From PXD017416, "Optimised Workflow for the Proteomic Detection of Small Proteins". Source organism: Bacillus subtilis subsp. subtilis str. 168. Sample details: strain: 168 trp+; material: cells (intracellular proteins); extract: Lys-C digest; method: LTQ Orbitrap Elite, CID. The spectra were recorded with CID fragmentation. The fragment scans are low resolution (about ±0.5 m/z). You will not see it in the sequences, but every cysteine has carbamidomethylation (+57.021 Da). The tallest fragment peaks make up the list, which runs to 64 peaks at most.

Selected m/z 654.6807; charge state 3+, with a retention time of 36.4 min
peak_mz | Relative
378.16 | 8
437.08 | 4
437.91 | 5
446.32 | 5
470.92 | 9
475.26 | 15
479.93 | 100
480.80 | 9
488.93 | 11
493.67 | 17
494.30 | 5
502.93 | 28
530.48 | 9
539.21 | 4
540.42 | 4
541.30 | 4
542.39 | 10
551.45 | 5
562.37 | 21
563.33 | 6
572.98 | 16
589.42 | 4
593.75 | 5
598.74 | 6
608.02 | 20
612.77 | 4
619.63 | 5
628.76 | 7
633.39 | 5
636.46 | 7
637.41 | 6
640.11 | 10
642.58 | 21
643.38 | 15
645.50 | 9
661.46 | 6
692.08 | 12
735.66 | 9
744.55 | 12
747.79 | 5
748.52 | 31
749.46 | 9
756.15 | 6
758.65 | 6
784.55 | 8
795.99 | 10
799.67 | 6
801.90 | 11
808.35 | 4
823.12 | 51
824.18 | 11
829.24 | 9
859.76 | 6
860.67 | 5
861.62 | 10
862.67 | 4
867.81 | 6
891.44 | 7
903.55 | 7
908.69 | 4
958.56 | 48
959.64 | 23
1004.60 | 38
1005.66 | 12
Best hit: IDGRAGGEFTPLSVSGASLK (prob. 99%)
Mods: none
Theoretical neutral mass: 1961.0218 Da
Precursor error: -0.8 ppm
Matched intensity: 58%
Bond coverage: 8 of 19
Protein match: 3-phosphoshikimate 1-carboxyvinyltransferase (aroA, P20691)
Location: 135-154
Species: Bacillus subtilis
Peaks accounted for:
- y5, 475.26
- y10^2+, 479.93
- b10^2+, 502.93
- y11^2+, 530.48
- b11-H2O^2+ or a6, 542.39
- b11^2+, 551.45
- y6, 562.37
- y6 13C, 563.33
- b12^2+, 608.02
- b13-H2O^2+, 642.58
- y7, 661.46
- b14-H2O^2+, 692.08
- b15-H2O^2+, 735.66
- b15^2+, 744.55
- y8, 748.52
- y8 13C, 749.46
- y9, 861.62
- y9 13C, 862.67
- b9, 903.55
- b19^2+, 908.69
- y10, 958.56
- y10 13C, 959.64
- b10, 1004.60
- b10 13C, 1005.66